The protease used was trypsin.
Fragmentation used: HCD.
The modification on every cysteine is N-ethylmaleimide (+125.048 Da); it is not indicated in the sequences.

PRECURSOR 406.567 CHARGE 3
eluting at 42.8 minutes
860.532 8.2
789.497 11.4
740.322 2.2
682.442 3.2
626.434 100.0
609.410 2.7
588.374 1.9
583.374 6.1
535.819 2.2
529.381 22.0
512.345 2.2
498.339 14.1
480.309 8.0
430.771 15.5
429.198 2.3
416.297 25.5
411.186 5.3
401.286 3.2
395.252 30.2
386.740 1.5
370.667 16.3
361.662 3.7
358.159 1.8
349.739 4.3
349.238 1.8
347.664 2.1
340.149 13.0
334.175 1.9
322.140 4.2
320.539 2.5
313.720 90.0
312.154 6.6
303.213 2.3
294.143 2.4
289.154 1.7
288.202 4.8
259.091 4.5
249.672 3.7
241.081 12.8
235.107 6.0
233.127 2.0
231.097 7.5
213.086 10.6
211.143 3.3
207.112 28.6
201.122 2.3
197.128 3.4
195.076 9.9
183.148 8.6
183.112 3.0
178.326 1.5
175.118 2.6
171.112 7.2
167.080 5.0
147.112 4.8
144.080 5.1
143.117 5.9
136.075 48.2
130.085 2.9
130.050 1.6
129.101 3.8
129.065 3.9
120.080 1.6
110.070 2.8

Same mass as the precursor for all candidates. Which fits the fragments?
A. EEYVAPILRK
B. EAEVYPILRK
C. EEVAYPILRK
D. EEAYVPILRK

C; EEVAYPILRK.

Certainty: 99%
Peaks accounted for: y1-H2O (129.10) | y1-NH3 (130.09) | immonium Y (136.08) | internal-VA-CO (143.12) | y1 (147.11) | internal-VA (171.11) | internal-PI-CO (183.15) | internal-AY-CO (207.11) | internal-PI (211.14) | a2 (231.10) | internal-AY (235.11) | b2-H2O (241.08) | b2 (259.09) | y2 (303.21) | y5^2+ (313.72) | y8^3+ (320.54) | internal-VAY (334.18) | b3-H2O (340.15) | b3 (358.16) | y6-NH3^2+ (386.74) | y6^2+ (395.25) | b4-H2O (411.19) | y3 (416.30) | b4 (429.20) | y7^2+ (430.77) | y8^2+ (480.31) | y4 (529.38) | y9-H2O^2+ (535.82) | y5-NH3 (609.41) | y5 (626.43) | y6 (789.50) | y7 (860.53)